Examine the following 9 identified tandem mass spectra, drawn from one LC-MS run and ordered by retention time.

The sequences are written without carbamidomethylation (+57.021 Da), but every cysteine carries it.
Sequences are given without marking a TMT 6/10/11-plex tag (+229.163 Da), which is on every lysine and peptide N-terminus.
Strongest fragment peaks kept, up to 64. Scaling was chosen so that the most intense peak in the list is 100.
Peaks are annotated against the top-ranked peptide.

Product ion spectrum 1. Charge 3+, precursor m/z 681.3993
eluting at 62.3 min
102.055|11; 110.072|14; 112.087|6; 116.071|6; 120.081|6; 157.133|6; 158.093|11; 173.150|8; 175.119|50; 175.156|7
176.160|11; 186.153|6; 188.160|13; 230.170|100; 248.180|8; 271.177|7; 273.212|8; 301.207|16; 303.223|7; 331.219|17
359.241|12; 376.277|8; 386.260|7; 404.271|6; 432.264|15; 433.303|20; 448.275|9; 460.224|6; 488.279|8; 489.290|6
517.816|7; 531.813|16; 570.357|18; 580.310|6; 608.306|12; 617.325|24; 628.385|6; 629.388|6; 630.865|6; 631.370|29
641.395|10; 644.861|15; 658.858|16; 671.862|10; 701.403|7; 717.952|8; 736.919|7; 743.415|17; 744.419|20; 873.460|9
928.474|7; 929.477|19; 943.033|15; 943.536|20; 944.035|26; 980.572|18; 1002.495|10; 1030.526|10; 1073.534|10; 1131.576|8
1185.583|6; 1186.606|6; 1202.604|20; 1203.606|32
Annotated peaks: y1 +K (376.277), y2 +G (433.303), y3 +H (570.357), y4 +A (641.395), y7 +PEI (980.572), y9²⁺ +PK (717.952), b1 +A (301.207), b2 +F (448.275), b3 +C (608.306), b5²⁺ +PK (531.813), b7²⁺ +PE (644.861), b8²⁺ +I (701.403), b9²⁺ +A (736.919), a1 (273.212), a3 (580.310), imm(E) (102.055), imm(H) (110.072), imm(F) (120.081), intact tag (230.170)
Rank 1: AFCPKPEIAHGK
Conf.: firm
Also possible: none
Formula: C85[13C]12H155N20[15N]3O22S
Precursor error: +0.5 ppm
Intensity explained: 36%
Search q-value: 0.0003
Order not shown by the fragments: P4-K5, P6-E7
Probable co-eluting peptide: TTPVDEEALR, charge 2, m/z 680.37; its peaks: y1 (175.119), y3 (359.241), b2 (432.264), y5 (617.325), b4 (628.385), b5 (743.415), y8 (928.474)

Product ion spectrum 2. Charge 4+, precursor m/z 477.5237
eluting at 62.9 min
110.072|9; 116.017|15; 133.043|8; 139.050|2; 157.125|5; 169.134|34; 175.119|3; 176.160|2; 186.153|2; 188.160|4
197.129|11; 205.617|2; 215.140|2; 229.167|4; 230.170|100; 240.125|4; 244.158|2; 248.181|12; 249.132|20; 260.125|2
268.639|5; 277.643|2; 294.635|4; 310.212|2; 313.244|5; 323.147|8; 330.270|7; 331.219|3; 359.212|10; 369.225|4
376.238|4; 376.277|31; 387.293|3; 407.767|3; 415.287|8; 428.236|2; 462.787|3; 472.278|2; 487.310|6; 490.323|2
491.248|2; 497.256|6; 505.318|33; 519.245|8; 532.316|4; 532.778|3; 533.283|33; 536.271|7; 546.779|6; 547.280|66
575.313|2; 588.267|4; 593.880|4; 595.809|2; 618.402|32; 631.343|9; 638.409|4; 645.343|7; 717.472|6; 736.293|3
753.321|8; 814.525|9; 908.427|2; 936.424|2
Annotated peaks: y1 +K (376.277), y2 +E (505.318), y3 +L (618.402), y4 +V (717.472), y5 +P (814.525), y5²⁺ (407.767), b1 +E (359.212), b2 +C (519.245), b4 +CG (736.293), b5²⁺ +K (547.280), b6²⁺ +P (595.809), b7²⁺ +V (645.343), y2-H2O (487.310), y2-H2O²⁺ (244.158), a1 (331.219), a2 (491.248), internal PVL (310.212), imm(C(cam)) (133.043), intact tag (230.170)
Rank 1: ECCGKPVLEK
Conf.: firm
Also possible: none
Formula: C74[13C]12H146N17[15N]3O23S2
Precursor error: +1.7 ppm
Intensity explained: 54%
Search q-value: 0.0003
Order not shown by the fragments: C3-G4

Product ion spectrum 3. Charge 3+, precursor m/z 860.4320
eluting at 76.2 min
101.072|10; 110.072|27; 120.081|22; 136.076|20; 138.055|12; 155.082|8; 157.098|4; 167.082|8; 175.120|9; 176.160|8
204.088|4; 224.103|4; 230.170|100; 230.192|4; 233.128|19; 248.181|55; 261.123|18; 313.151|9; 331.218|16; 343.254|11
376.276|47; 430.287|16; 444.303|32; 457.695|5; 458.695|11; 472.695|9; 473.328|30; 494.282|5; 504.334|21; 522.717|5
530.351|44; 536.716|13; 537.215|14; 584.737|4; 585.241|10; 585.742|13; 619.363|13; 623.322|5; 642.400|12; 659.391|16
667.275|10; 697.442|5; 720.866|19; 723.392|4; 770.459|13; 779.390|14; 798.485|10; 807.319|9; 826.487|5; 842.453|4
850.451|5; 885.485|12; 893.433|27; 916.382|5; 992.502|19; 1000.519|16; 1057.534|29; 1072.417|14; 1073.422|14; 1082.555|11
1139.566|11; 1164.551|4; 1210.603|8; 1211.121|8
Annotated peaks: y1 +K (376.276), y2 +Q (504.334), y3 +D (619.363), y4 +C (779.390), y5 +N (893.433), y6 +V (992.502), y7 +F (1139.566), y8 +A (1210.603), b1 +T (331.218), b2 +L (444.303), b4 +PT (642.400), b5 +Q (770.459), b6 +D (885.485), b7 +D (1000.519), b8 +G (1057.534), internal PSQ (313.151), imm(Q) (101.072), imm(F) (120.081), intact tag (230.170)
Rank 1: TLPTQDDGPSQAFVNCDQK
Conf.: firm
Also possible: none
Formula: C104[13C]8H177N27[15N]2O38S
Precursor error: +0.1 ppm
Intensity explained: 45%
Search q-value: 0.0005
Order not shown by the fragments: P3-T4, P9-Q11

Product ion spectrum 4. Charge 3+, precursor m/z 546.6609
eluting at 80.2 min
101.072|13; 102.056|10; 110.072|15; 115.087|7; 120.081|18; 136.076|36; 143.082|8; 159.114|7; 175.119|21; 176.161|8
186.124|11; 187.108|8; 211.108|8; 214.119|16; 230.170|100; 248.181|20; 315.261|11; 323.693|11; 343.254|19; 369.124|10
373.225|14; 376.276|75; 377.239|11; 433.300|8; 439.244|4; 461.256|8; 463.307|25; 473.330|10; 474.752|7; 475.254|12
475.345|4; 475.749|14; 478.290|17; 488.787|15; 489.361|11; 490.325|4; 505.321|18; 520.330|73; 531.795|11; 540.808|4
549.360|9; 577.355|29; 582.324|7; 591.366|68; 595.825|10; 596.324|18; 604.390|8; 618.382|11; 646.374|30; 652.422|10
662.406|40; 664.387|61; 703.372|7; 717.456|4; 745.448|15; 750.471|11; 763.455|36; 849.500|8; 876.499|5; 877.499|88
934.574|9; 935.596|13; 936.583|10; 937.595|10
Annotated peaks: y1 +K (376.276), y2 +S (463.307), y3 +G (520.330), y4 +A (591.366), y5 +A (662.406), b1 +F (377.239), b2 +T (478.290), b3 +V (577.355), b4 +S (664.387), b5 +V (763.455), b6 +N (877.499), b4-H2O (646.374), b5-H2O (745.448), a3 (549.360), a6 (849.500), internal AA-CO (115.087), internal AA (143.082), internal VS-CO (159.114), internal VN-CO (186.124), internal VS (187.108), internal VN (214.119), imm(F) (120.081), intact tag (230.170)
Rank 1: FTVSVNVAAGSK
Conf.: firm
Also possible: none
Formula: C68[13C]8H126N16[15N]2O21
Precursor error: +3.3 ppm
Intensity explained: 62%
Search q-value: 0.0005
Order not shown by the fragments: none

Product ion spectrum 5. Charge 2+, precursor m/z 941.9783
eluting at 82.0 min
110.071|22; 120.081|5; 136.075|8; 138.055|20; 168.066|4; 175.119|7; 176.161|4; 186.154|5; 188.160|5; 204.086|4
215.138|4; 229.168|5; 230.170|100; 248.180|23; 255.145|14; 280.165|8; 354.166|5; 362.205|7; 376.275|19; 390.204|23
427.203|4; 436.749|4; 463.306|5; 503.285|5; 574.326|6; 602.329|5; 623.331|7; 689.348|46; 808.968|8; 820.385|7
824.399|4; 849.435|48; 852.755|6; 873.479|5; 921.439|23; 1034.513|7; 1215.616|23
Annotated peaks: y1 +K (376.275), y2 +S (463.306), y3 +C (623.331), y5 +PE (849.435), b1 +C (390.204), b2 +L (503.285), b3 +A (574.326), b4 +D (689.348), b5 +M (820.385), b6 +T (921.439), b7 +L (1034.513), a1 (362.205), internal TL (215.138), intact tag (230.170)
Rank 1: CLADMTLPECSK
Conf.: firm
Also possible: none
Formula: C73[13C]8H137N17[15N]2O25S3
Precursor error: +0.9 ppm
Intensity explained: 61%
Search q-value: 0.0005
Order not shown by the fragments: P8-E9

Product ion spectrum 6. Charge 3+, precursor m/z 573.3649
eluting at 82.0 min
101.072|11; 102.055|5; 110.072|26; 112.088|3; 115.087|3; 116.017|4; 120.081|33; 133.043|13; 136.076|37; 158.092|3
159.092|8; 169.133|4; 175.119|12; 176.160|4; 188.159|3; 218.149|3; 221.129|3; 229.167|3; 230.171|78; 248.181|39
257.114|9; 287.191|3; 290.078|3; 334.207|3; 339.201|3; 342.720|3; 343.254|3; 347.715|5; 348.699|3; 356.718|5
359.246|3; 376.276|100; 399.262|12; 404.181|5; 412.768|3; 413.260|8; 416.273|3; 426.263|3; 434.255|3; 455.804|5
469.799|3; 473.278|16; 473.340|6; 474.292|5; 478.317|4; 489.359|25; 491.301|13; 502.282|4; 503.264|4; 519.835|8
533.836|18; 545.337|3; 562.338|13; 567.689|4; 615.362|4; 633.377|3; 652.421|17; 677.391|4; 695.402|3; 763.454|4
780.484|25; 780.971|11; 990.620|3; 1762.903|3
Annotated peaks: y1 +K (376.276), y2 +L (489.359), y3 +Y (652.421), y4 +Q (780.484), b1 +G (287.191), b5²⁺ (356.718), b6²⁺ +I (413.260), b7²⁺ +L (469.799), b8²⁺ +Q (533.836), b9²⁺ +Y (615.362), y1-NH3 (359.246), y4-NH3 (763.454), b2-NH3 (426.263), b5-NH3 (695.402), b5-H2O²⁺ (347.715), p-NH3³⁺ (567.689), internal ATIL (399.262), imm(Q) (101.072), imm(R-NH3) (112.088), imm(Y) (136.076), intact tag (230.171)
Rank 1: GRPATILQYLK
Conf.: firm
Also possible: none
Formula: C74[13C]8H138N18[15N]2O19
Precursor error: +4.2 ppm
Intensity explained: 55%
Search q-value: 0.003
Order not shown by the fragments: R2-T5

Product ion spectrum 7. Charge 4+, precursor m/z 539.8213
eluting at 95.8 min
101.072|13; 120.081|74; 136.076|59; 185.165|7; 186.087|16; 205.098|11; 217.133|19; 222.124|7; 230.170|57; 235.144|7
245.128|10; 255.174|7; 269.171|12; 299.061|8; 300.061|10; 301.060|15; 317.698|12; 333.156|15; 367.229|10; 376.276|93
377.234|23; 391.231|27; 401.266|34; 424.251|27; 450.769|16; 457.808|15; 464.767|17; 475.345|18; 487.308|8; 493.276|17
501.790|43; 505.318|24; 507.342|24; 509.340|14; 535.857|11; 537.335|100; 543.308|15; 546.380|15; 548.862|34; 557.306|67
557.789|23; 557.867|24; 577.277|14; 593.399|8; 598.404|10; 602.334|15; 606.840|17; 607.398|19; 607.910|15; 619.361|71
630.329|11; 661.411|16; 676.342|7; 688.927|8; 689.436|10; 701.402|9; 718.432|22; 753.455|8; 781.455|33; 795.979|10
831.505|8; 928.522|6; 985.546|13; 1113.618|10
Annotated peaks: y1 +K (376.276), y2 +E (505.318), y3 +N (619.361), y4 +V (718.432), b1 +H (367.229), b2 +G (424.251), b3 +L (537.335), b3²⁺ (269.171), b4²⁺ +P (317.698), b5 +F (781.455), b5²⁺ (391.231), b6 +F (928.522), b6²⁺ (464.767), b7 +G (985.546), b7²⁺ (493.276), b8²⁺ +Q (557.306), b9²⁺ +V (606.840), y2-H2O (487.308), y3-NH3 (602.334), y4-NH3 (701.402), a3 (509.340), internal GQ (186.087), internal FG (205.098), internal PF-CO (217.133), internal PF (245.128), internal FGQ (333.156), internal PFFGQ (577.277), internal PFFGQV (676.342), imm(Q) (101.072), imm(F) (120.081), intact tag (230.170)
Rank 1: HGLPFFGQVLLVNEK
Conf.: firm
Also possible: none
Formula: C97[13C]8H164N22[15N]2O24
Precursor error: +0.1 ppm
Intensity explained: 61%
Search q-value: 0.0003
Order not shown by the fragments: none

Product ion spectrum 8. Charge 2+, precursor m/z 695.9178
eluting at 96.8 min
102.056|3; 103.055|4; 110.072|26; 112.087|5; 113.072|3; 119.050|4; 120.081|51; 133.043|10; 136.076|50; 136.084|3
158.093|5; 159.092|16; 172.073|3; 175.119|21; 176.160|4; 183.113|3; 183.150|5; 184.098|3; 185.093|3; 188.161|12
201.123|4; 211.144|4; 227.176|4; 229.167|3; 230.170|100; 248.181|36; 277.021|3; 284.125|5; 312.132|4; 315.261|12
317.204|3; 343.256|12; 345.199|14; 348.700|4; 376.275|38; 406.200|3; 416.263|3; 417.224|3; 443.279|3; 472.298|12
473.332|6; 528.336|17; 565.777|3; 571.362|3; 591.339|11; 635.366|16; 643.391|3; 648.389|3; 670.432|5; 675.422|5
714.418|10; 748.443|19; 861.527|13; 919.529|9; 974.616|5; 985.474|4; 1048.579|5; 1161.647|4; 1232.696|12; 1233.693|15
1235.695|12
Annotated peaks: y1 +R (175.119), y4 +AGN (417.224), y6 +LL (643.391), y8 +YL (919.529), y9 +E (1048.579), b1 +L (343.256), b2 +E (472.298), b3 +Y (635.366), b4 +L (748.443), b5 +L (861.527), b6 +L (974.616), y1-NH3 (158.093), a1 (315.261), internal EYL (406.200), imm(E) (102.056), imm(R-NH3) (112.087), imm(Y) (136.076), intact tag (230.170)
Rank 1: LEYLLLAGNR
Conf.: firm
Also possible: none
Formula: C61[13C]4H108N15[15N]O17
Precursor error: +2.0 ppm
Intensity explained: 44%
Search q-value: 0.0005
Order not shown by the fragments: A7-N9

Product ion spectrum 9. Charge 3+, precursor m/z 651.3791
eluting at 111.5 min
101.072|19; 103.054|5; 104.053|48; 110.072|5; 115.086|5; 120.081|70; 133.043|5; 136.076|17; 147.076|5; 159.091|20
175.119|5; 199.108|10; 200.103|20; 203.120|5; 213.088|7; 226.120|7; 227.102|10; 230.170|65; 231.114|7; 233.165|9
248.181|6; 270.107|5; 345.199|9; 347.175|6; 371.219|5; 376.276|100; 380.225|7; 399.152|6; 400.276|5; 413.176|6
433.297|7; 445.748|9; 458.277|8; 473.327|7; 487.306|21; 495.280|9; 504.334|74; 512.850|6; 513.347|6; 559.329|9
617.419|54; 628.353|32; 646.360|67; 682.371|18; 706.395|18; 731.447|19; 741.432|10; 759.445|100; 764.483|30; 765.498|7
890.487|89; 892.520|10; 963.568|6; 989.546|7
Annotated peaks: y1 +K (376.276), y2 +Q (504.334), y3 +L (617.419), y4 +F (764.483), b1 +D (345.199), b2 +I (458.277), b3 +T (559.329), b4 +S (646.360), b5 +I (759.445), b6 +M (890.487), b7 +V (989.546), y2-NH3 (487.306), b4-H2O (628.353), b5-H2O (741.432), a5 (731.447), internal AQ (200.103), internal MV-CO (203.120), internal MV (231.114), imm(Q) (101.072), imm(M) (104.053), imm(F) (120.081), intact tag (230.170)
Rank 1: DITSIMVAQFLQK
Conf.: good
Also possible: none
Formula: C83[13C]8H152N18[15N]2O24S
Precursor error: -3.2 ppm
Intensity explained: 77%
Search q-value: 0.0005
Order not shown by the fragments: A8-Q9

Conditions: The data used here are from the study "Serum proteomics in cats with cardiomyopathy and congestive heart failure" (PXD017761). The sample derives from Felis catus. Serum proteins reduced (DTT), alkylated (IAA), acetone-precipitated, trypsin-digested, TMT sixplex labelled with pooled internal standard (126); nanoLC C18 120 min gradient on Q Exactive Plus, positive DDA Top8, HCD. Sample details: material: serum. Enzyme: trypsin.